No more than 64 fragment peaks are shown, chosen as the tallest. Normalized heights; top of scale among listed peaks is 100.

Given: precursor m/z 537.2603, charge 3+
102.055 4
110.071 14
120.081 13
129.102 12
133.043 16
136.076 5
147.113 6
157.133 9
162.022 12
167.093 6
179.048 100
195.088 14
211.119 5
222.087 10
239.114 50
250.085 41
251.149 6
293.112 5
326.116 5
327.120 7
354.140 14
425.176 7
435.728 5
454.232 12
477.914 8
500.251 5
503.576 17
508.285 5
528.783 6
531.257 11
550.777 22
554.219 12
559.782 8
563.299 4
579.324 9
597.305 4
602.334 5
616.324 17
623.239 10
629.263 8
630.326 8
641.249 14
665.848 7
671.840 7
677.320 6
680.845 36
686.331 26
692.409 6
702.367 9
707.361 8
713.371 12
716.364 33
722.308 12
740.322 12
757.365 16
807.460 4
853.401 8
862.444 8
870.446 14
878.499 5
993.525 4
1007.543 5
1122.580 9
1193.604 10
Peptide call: THDAESVLKHLEAC[Carbamidomethyl]
Est. probability: 0.99
Runners-up: -
PTMs: carbamidomethylation on C14 | Elemental formula: C67H108N20O24S | Monoisotopic mass: 1608.7566 Da | Error: +1.5 ppm | Termini: one end was not made by the enzyme | Order not fixed by the main ion series: none
Labelled peaks:
102.055 4 imm. E
110.071 14 imm. H
120.081 13 unassigned
129.102 12 unassigned
133.043 16 imm. C(cam)
136.076 5 unassigned
147.113 6 unassigned
157.133 9 unassigned
162.022 12 unassigned
167.093 6 unassigned
179.048 100 y1
195.088 14 unassigned
211.119 5 a2
222.087 10 unassigned
239.114 50 b2
250.085 41 y2
251.149 6 int HL
293.112 5 unassigned
326.116 5 unassigned
327.120 7 unassigned
354.140 14 b3
425.176 7 b4
435.728 5 y7 2+
454.232 12 unassigned
477.914 8 unassigned
500.251 5 unassigned
503.576 17 y13 3+
508.285 5 int KHLE
528.783 6 y9 2+
531.257 11 prec-H2O 3+
550.777 22 b10-H2O 2+
554.219 12 b5
559.782 8 b10 2+
563.299 4 unassigned
579.324 9 unassigned
597.305 4 unassigned
602.334 5 unassigned
616.324 17 b11 2+
623.239 10 b6-H2O
629.263 8 y5
630.326 8 unassigned
641.249 14 b6
665.848 7 unassigned
671.840 7 b12-H2O 2+
677.320 6 y12-H2O 2+
680.845 36 b12 2+
686.331 26 y12 2+
692.409 6 unassigned
702.367 9 unassigned
707.361 8 b13-H2O 2+
713.371 12 unassigned
716.364 33 b13 2+
722.308 12 b7-H2O
740.322 12 b7
757.365 16 y6
807.460 4 unassigned
853.401 8 b8
862.444 8 unassigned
870.446 14 y7
878.499 5 unassigned
993.525 4 unassigned
1007.543 5 unassigned
1122.580 9 unassigned
1193.604 10 unassigned

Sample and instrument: Sample details: run type: standard; material: synthetic tryptic peptide pool. Instrument used: Orbitrap Fusion ETD. Fragmentation used: HCD. No biological sample was used; the peptides were synthesised.